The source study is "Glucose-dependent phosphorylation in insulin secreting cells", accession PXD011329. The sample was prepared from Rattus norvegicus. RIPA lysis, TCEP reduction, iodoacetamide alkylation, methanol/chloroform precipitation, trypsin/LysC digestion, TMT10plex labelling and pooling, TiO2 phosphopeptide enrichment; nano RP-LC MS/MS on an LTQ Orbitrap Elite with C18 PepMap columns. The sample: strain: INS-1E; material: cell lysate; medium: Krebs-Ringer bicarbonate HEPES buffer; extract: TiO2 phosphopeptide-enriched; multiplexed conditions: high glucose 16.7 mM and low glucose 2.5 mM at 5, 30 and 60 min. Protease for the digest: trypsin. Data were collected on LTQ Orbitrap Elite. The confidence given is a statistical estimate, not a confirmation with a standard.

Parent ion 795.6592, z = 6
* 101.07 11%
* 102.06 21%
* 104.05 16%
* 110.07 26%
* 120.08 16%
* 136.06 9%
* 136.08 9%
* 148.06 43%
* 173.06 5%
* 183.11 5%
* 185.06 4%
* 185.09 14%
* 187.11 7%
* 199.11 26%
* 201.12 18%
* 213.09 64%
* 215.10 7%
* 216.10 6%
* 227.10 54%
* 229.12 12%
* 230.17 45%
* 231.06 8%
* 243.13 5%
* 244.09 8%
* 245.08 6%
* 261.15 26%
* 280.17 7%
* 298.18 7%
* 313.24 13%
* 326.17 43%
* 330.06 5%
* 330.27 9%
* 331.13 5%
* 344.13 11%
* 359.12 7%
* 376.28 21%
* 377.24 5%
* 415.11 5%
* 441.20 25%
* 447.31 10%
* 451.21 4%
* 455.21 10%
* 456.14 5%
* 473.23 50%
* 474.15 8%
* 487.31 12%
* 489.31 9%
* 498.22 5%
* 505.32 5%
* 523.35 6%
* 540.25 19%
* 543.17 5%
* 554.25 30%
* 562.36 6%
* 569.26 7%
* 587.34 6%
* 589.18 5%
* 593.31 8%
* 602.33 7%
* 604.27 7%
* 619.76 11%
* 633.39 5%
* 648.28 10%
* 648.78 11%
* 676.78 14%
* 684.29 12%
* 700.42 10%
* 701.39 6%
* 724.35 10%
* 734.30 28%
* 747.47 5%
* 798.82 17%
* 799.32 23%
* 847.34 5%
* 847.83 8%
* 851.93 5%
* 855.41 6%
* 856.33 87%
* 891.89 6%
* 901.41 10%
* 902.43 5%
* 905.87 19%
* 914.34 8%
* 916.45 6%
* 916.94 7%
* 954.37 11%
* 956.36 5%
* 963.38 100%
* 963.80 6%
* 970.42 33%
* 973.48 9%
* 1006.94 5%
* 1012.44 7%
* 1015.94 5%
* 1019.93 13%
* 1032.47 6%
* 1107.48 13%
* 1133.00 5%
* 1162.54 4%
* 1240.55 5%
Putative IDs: {"(tmt)-FSEMMDHMGGDEDVDLPEVDGADDDSQDS(ph)DDEK(tmt)MPDLE": "likely, 65%", "(tmt)-FSEMMDHMGGDEDVDLPEVDGADDDS(ph)QDSDDEK(tmt)MPDLE": "unlikely, 35%"}
These differ only in where the modification sits.
Neutral mass: 4767.912 Da
What each peak is (best match): 148.06 = y1; 261.15 = y2; 473.23 = y4; 604.27 = y5; 377.24 = b1; 593.31 = b3; 724.35 = b4; 970.42 = b6; 1107.48 = b7; 554.25 = b7 2+; 619.76 = b8 2+; 648.28 = b9 2+; 676.78 = b10 2+; 734.30 = b11 2+; 798.82 = b12 2+; 856.33 = b13 2+; 905.87 = b14 2+; 963.38 = b15 2+; 1019.93 = b16 2+; 243.13 = y2-H2O; 455.21 = y4-H2O; 954.37 = b15-H2O 2+; 173.06 = internal GD; 185.09 = internal PD-CO; 187.11 = internal DV-CO; 199.11 = internal PE-CO; 201.12 = internal DL-CO; 213.09 = internal PD; 215.10 = internal DV; 216.10 = internal SQ; 227.10 = internal PE; 229.12 = internal DL; 231.06 = internal DD; 244.09 = internal QD; 245.08 = internal DE; 326.17 = internal DLP; 331.13 = internal DSQ; 344.13 = internal MPD; 359.12 = internal GGDE; 441.20 = internal PEVD; 487.31 = internal EK(tmt); 489.31 = internal K(tmt)M; 498.22 = internal PEVDG; 569.26 = internal PEVDGA; 602.33 = internal DEK(tmt); 701.39 = internal K(tmt)MPD; 101.07 = Q immonium; 102.06 = E immonium; 104.05 = M immonium; 110.07 = H immonium; 120.08 = F immonium; 230.17 = intact tag; 648.78 = b9 2+ 13C; 799.32 = b12 2+ 13C